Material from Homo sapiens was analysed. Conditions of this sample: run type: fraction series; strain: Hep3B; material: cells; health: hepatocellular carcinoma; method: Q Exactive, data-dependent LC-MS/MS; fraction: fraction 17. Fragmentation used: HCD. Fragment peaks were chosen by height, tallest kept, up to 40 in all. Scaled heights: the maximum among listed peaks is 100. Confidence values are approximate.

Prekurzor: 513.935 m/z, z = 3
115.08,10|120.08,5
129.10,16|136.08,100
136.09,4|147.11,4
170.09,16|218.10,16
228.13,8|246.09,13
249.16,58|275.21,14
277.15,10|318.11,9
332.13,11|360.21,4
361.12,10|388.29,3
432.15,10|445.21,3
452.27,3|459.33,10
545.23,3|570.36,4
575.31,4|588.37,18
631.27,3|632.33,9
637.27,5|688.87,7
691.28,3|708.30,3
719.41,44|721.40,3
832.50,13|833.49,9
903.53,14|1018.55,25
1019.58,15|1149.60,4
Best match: YLNMDAIMEAIKK
Confidence: almost certain
Modified residues: none
Formula: C68H114N16O20S2
Calculated mass: 1538.7837 Da
Matched intensity: 87%
Bonds covered: 12 of 12
Protein's organism: Homo sapiens
Order not shown by the fragments: none
Ions assigned:
ion	m/z
y1-H2O	129.10
Y immonium	136.08
y1	147.11
internal NM-CO	218.10
internal LN	228.13
internal NM	246.09
a2	249.16
y2	275.21
b2	277.15
internal MDA	318.11
internal MEA	332.13
y6^2	360.21
internal NMD	361.12
y3	388.29
internal NMDA	432.15
internal AIME	445.21
y8^2	452.27
y4	459.33
y5-H2O	570.36
y10^2	575.31
y5	588.37
y11^2	632.33
b5	637.27
y12^2	688.87
b6-NH3	691.28
b6	708.30
y6	719.41
y7	832.50
y8	903.53
y9	1018.55
y10	1149.60